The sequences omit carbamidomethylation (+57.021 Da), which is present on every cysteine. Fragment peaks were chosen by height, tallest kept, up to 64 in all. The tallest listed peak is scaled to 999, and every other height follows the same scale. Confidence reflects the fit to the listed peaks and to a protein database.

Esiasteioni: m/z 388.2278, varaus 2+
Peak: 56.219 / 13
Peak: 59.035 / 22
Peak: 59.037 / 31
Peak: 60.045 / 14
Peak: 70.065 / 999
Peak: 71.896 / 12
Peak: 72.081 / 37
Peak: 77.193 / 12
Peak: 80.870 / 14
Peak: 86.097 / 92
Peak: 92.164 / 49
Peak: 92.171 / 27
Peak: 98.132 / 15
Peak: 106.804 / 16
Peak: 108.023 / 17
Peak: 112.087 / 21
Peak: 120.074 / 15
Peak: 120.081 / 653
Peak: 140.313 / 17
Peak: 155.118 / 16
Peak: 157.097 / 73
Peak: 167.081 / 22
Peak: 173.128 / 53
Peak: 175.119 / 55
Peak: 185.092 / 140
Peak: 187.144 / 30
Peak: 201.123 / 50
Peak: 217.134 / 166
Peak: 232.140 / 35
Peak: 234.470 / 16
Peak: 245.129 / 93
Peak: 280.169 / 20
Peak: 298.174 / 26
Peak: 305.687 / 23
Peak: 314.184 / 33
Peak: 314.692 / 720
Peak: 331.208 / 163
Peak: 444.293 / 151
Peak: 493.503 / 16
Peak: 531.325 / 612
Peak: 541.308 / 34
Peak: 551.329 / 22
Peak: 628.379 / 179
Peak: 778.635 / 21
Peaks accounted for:
175.119,y1
232.140,y2
331.208,y3
444.293,y4
531.325,y5
245.129,b2
314.184,y3-NH3
217.134,a2
60.045,immonium S
72.081,immonium V
86.097,immonium L/I
112.087,immonium R-NH3
Peptide matches: {"MLSLVGR": "99%"}
Modifications: none
Calculated mass: 774.4422 Da
Mass error: -1.5 ppm
Explained intensity: 30%
Bond coverage: 5 of 6
Protein: ATP synthase F(1) complex catalytic subunit beta, mitochondrial (Atp5f1b, P56480)
Precursor neutral mass: 774.441 Da

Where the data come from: The analysed material came from Mus musculus. The study tests a simple gas-curtain device (NanoBlow) that keeps contaminant ions out of the mass spectrometer inlet during nanoLC-MS. A mouse brain tryptic digest was injected repeatedly at two peptide loads to follow contaminant build-up and peptide identifications over many injections. Whole mouse brain lysed in SDC, reduced/alkylated, trypsin digested, HLB-SPE cleanup; Easy-nLC 1000 with 7 cm C18-AQ column, 12 or 120 min gradients, Q Exactive positive mode, top-15 DDA HCD. Protease: trypsin. Instrument used: Q Exactive. Fragmentation used: HCD.